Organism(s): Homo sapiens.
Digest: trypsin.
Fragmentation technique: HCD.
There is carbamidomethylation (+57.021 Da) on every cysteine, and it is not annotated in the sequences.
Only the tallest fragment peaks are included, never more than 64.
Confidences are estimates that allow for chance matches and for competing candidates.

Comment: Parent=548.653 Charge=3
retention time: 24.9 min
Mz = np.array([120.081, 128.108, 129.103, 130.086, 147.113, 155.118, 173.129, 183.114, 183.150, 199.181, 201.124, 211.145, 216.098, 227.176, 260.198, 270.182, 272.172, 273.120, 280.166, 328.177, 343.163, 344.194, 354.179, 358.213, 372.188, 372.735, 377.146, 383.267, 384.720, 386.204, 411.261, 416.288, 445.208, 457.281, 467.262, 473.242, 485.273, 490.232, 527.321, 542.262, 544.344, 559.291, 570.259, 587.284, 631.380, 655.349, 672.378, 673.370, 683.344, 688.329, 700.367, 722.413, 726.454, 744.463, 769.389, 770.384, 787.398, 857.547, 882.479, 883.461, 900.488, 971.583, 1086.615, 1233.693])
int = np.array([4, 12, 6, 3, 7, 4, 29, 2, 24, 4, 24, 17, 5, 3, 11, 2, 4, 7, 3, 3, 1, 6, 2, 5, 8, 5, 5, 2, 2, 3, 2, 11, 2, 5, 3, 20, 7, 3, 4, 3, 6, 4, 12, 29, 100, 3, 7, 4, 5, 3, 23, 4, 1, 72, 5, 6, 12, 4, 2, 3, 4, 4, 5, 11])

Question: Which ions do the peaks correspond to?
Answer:
ion	m/z
imm(F)	120.081
y1-18	129.103
y1-17	130.086
y1	147.113
a2	173.129
b2-18	183.114
internal PI-28	183.150
internal II-28	199.181
b2	201.124
internal PI	211.145
internal SQ	216.098
internal II	227.176
y2	260.198
a3	270.182
internal SQG	273.120
b3-18	280.166
internal DNI	343.163
internal PIF	358.213
internal SQGV	372.188
y7^2+	372.735
internal FDN	377.146
a4	383.267
internal ISQG	386.204
b4	411.261
y4	416.288
internal PIFD	473.242
internal IFDN	490.232
y5-17	527.321
y5	544.344
internal PIFDN	587.284
y6	631.380
b6-18	655.349
internal PIFDNI	700.367
y13^2+	722.413
y7-18	726.454
y7	744.463
b7-18	769.389
b7-17	770.384
b7	787.398
y8	857.547
b8-18	882.479
b8-17	883.461
b8	900.488
y9	971.583
y10	1086.615
y11	1233.693

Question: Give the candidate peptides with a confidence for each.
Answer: VTPIFDNIISQGVLK - 99%

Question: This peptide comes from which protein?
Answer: Renin (REN, P00797), residues 206 to 220.

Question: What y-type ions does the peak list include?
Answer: y1, y2, y4, y5, y6, y7, y8, y9, y10, y11 and y13.

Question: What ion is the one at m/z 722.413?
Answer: m/z 722.413 corresponds to y13^2+, i.e. the last 13 residues (PIFDNIISQGVLK), charge 2+.

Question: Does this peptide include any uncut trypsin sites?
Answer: No, none.